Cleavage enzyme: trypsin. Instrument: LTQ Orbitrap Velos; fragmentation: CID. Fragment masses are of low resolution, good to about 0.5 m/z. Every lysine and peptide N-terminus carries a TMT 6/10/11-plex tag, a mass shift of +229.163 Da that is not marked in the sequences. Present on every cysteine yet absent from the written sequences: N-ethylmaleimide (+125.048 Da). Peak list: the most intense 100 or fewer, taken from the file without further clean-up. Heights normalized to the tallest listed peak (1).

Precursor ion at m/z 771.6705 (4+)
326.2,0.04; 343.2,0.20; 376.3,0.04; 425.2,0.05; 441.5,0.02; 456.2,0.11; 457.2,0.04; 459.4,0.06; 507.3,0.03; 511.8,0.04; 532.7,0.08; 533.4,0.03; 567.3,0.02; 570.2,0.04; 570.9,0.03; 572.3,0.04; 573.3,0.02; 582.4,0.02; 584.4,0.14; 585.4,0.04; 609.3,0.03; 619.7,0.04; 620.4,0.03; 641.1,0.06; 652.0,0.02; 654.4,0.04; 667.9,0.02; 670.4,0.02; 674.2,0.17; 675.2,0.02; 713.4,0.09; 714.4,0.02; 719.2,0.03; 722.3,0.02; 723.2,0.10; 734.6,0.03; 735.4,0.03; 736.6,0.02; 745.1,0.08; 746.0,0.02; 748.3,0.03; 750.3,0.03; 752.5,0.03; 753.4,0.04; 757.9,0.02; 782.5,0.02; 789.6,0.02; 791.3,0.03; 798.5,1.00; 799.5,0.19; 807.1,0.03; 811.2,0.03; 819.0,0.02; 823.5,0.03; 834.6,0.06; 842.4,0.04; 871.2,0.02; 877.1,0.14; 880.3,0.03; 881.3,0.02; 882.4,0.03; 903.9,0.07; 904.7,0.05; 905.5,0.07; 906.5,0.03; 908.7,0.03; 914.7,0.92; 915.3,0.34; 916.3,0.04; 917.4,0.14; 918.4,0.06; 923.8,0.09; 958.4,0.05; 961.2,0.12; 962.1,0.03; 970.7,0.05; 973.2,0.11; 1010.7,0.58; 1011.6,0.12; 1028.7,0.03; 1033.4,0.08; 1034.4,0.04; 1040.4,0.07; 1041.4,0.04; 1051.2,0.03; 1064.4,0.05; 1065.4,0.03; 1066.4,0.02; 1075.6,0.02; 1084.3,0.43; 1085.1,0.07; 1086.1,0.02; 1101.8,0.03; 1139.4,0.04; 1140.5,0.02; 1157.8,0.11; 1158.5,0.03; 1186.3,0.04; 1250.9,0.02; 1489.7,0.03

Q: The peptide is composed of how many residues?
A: 22 residues long.

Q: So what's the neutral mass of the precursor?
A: First m/z − 1.00728, then × 4: 3082.653 Da.

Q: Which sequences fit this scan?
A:
- CPVCTGVVKPDIVFFGEQLPAR - 0.99

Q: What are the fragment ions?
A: y3-NH3 326.2; y3 343.2; y4 456.2; y4 M+1 457.2; y9^2+ 532.7; y5-NH3 567.3; y5 584.4; y5 M+1 585.4; b3 654.4; y6 713.4; y6 M+1 714.4; y13^2+ 745.1; y7-NH3 753.4; b9^2+ 798.5; b4 882.4; y14-H2O^2+ 914.7; y8 917.4; y8 M+1 918.4; y14^2+ 923.8; b12^2+ 961.2; y15^2+ 973.2; b13^2+ 1010.7; b6 1040.4; b6 M+1 1041.4; y17^2+ 1051.2; b14^2+ 1084.3; y18^2+ 1101.8; b7 1139.4; b7 M+1 1140.5; b15^2+ 1157.8; b16^2+ 1186.3

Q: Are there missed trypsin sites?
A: None were missed.

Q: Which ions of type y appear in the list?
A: y3, y4, y5, y6, y8, y9, y13, y14, y15, y17 and y18.

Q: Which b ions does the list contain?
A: b3, b4, b6, b7, b9, b12, b13, b14, b15 and b16.

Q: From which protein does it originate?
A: NAD-dependent protein deacetylase sirtuin-3 (Sirt3, Q8R104), residues 215 to 236.